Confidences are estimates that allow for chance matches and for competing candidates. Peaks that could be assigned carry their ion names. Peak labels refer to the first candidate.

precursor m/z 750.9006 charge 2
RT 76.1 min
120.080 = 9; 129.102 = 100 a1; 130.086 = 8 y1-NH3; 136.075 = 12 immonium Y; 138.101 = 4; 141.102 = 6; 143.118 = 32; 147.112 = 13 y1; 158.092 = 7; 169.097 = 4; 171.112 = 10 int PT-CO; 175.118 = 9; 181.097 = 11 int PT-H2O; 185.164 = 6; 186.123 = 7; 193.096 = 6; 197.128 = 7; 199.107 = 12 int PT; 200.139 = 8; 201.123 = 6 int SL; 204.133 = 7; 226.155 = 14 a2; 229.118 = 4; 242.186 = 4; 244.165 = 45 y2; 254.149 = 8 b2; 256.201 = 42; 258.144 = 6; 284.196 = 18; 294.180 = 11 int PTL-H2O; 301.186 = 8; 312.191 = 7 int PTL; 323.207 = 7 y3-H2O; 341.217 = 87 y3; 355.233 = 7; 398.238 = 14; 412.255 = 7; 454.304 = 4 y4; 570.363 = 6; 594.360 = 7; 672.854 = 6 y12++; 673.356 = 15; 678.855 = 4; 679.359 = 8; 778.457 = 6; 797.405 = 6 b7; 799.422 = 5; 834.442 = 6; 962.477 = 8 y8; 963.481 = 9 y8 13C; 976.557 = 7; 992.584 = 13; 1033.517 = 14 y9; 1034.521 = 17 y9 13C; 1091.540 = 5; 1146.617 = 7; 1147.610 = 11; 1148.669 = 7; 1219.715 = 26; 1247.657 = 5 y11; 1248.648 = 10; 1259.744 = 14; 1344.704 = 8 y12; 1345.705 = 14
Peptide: [Carbamidomethyl]-VPTLAEEYSLPPK - strong, 90%
Theoretical neutral mass: 1499.7872 Da | Error: -0.3 ppm | Bonds covered: 9 of 12 | Observed mass: 1499.787 Da

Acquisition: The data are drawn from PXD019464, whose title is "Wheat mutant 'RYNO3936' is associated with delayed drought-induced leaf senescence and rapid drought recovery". Derived from Triticum aestivum. The sample: material: leaf. The digestion used trypsin. Instrument of acquisition: Orbitrap Fusion.